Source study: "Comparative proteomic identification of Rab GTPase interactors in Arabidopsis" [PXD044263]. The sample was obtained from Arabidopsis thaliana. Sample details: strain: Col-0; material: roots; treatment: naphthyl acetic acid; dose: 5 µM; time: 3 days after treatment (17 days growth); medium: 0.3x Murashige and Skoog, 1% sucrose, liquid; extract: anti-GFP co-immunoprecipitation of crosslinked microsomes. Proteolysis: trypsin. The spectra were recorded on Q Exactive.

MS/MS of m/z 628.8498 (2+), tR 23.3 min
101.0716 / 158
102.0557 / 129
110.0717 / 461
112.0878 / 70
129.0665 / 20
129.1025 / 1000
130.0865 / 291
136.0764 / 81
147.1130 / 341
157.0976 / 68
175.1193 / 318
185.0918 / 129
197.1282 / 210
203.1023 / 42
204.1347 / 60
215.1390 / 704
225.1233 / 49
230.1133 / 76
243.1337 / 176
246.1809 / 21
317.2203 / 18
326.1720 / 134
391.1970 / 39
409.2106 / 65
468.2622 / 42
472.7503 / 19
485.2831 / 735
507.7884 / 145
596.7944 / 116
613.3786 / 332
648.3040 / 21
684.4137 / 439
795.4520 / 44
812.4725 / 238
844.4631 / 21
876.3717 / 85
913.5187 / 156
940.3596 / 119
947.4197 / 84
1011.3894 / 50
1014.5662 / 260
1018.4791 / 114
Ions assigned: 101.0716 imm. Q, 102.0557 a1, 112.0878 imm. R-NH3, 175.1193 y1, 185.0918 int TT-H2O, 197.1282 int PV, 203.1023 int TT, 215.1390 a2, 225.1233 b2-H2O, 230.1133 int TQ, 243.1337 b2, 326.1720 b3-H2O, 485.2831 y4, 507.7884 y9++, 613.3786 y5, 684.4137 y6, 795.4520 y7-NH3, 812.4725 y7, 913.5187 y8, 1014.5662 y9
Candidate: EITTQAKPVNR
Estimated confidence: 99%
Modified residues: none; Elemental formula: C53H93N17O18; Mass error: -2.7 ppm; Cleavages seen: 7 of 10; Neutral mass: 1255.685 Da